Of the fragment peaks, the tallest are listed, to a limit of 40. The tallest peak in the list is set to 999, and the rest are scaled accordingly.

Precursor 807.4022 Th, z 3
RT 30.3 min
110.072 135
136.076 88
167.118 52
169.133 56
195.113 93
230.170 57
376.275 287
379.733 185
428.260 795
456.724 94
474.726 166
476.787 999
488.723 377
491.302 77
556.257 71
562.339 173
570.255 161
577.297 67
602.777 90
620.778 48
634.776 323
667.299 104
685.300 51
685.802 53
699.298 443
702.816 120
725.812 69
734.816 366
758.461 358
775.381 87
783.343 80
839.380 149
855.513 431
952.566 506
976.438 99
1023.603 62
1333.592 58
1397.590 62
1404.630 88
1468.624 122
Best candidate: [TMT6plex]-AM[Oxidation]EFDHYEEAPPPVADK[TMT6plex] (confidence 0.99)
Modifications: a TMT 6/10/11-plex tag on the N-terminus, oxidation on M2 and a TMT 6/10/11-plex tag on K17
Calculated monoisotopic mass: 2419.1772 Da
Intensity explained: 89%
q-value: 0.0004
Peptide ends: one end was not made by the enzyme
Identified fragments: {"376.28": "y1 +K[TMT6plex]", "491.30": "y2 +D", "562.34": "y3 +A", "758.46": "y5 +PV", "379.73": "y5^2", "855.51": "y6 +P", "428.26": "y6^2", "952.57": "y7 +P", "476.79": "y7^2", "1023.60": "y8 +A", "839.38": "b5", "976.44": "b6 +H", "488.72": "b6^2", "570.26": "b7^2 +Y", "634.78": "b8^2 +E", "1397.59": "b9 +E", "699.30": "b9^2", "1468.62": "b10 +A", "734.82": "b10^2", "783.34": "b11^2 +P", "775.38": "b5-64", "1333.59": "b9-64", "1404.63": "b10-64", "725.81": "b10-18^2", "167.12": "int. PP-28", "195.11": "int. PP", "577.30": "int. PPPVAD", "110.07": "imm(H)", "136.08": "imm(Y)", "230.17": "intact tag"}

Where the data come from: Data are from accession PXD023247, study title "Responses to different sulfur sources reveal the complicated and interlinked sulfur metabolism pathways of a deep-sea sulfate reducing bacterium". Taxonomy: Oceanidesulfovibrio marinus. The digestion used trypsin. Recorded with HCD fragmentation (instrument: Q Exactive Plus).